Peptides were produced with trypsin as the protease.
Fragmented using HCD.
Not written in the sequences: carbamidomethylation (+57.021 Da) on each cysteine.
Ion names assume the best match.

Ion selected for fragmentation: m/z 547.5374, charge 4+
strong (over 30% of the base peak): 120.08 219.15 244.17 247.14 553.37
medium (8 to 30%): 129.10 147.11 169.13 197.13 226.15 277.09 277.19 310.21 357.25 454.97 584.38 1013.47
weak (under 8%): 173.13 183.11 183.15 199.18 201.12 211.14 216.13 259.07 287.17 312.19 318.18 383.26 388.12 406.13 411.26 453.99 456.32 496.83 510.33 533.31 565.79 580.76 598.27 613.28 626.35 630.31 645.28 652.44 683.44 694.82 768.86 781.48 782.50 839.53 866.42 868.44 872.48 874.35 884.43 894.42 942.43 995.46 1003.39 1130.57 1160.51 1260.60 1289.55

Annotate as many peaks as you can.
120.08 = immonium F; 129.10 = y1-H2O+; 147.11 = y1+; 169.13 = int(VP-CO); 183.15 = int(PL-CO); 197.13 = int(VP); 211.14 = int(PL); 216.13 = int(SK); 219.15 = a2+; 226.15 = y2-H2O+; 244.17 = y2+; 247.14 = b2+; 259.07 = int(EM(+15.99)-H2O); 277.09 = int(EM(+15.99)); 277.19 = y5++; 287.17 = int(ASK); 310.21 = int(PVL); 318.18 = b3+; 357.25 = y3+; 388.12 = int(EEM(+15.99)-H2O); 406.13 = int(EEM(+15.99)); 456.32 = y4+; 533.31 = b5+; 553.37 = y5+; 565.79 = b10++; 598.27 = int(PLEEE); 630.31 = b11++; 652.44 = y6+; 694.82 = b12-H2O++; 781.48 = y7+; 1130.57 = b10+

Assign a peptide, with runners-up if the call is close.
FVASKPLEEEEM(+15.99)EVPVLPK
Estimated probability: 99%

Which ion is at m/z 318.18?
Identity of m/z 318.18: b3+ - the first 3 residues (FVA), charge 1+.

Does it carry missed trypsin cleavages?
No missed cleavages.